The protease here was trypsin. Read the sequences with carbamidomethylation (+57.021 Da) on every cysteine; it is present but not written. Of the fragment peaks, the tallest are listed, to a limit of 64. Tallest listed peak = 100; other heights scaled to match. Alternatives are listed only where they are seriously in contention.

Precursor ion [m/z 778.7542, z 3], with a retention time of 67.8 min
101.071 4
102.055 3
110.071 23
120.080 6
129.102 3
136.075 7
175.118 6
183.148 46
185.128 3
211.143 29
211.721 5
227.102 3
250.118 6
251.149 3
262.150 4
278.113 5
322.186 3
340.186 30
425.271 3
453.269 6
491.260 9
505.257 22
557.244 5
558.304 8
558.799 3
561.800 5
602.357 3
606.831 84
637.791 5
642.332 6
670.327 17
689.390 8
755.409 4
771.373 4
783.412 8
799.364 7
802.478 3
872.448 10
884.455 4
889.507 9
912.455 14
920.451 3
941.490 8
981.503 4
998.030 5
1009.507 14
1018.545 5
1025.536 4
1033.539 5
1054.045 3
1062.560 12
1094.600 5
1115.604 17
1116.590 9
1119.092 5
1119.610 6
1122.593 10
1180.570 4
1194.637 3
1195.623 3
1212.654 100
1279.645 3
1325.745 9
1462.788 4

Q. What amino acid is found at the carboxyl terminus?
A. R (arginine).

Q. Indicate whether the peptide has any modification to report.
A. No, none.

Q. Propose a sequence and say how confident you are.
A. PLEIGYQAHLPPESLSQLVSR
Confidence: 99%
Next best: none in contention

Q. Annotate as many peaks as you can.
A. 101.071: immonium Q, 102.055: immonium E, 110.071: immonium H, 136.075: immonium Y, 175.118: y1, 183.148: a2, 211.143: b2, 227.102: internal PE, 251.149: internal HL, 262.150: y2, 322.186: internal AHL, 340.186: b3, 425.271: a4, 453.269: b4, 505.257: b9^2+, 558.304: y10^2+, 558.799: y10^2+ isotope, 561.800: b10^2+, 602.357: y5, 606.831: y11^2+, 689.390: y6, 802.478: y7, 872.448: b8, 889.507: y8, 941.490: y17^2+, 981.503: a9, 998.030: y18^2+, 1009.507: b9, 1018.545: y9, 1054.045: y19-17^2+, 1062.560: y19^2+, 1094.600: a10, 1115.604: y10, 1116.590: y10 isotope, 1119.092: y20^2+, 1119.610: y20^2+ isotope, 1122.593: b10, 1194.637: y11-18, 1195.623: y11-17, 1212.654: y11, 1325.745: y12, 1462.788: y13